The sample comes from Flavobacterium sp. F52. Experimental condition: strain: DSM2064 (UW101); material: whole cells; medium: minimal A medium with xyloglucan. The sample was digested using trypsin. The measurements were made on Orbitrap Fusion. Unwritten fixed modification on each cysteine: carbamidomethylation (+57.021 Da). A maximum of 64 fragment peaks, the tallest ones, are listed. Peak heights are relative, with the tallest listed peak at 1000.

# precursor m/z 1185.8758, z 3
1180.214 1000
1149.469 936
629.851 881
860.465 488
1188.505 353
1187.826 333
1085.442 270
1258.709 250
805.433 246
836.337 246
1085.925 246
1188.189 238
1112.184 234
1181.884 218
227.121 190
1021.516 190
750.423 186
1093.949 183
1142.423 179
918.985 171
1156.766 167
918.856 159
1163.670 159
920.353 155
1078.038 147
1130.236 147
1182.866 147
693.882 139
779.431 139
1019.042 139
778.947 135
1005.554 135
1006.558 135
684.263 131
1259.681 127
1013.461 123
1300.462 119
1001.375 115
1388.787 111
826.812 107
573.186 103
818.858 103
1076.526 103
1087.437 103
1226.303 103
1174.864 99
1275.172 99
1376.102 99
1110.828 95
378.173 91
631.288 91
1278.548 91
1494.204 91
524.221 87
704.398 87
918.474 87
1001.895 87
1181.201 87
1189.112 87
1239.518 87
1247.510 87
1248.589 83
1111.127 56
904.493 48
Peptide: GQGYYDNYKEDADMADYGLQPVGTVTTTDLVR, probability 0.90
Modified residues: none
Theoretical neutral mass: 3554.6148 Da
Error: -2.6 ppm
Matched intensity: 47%
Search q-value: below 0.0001
Measured neutral mass: 3554.606 Da
Residues whose order the peaks leave open: G1-Y5, N7-A12, D13-D16, P21-V22, T27-R32
Ion assignments:
1180.214 → parent-17^3
1149.469 → b_20^2
629.851 → y_12^2
860.465 → y_16^2
1085.442 → b_19^2
1258.709 → y_12
805.433 → y_7
750.423 → y_14^2
918.856 → b_16^2
693.882 → y_13^2
778.947 → y_15^2
1005.554 → y_9
1006.558 → y_9 13C
684.263 → b_6
1076.526 → y_20^2
1376.102 → b_25^2
1494.204 → y_27^2
704.398 → y_6
1247.510 → b_22^2
904.493 → y_8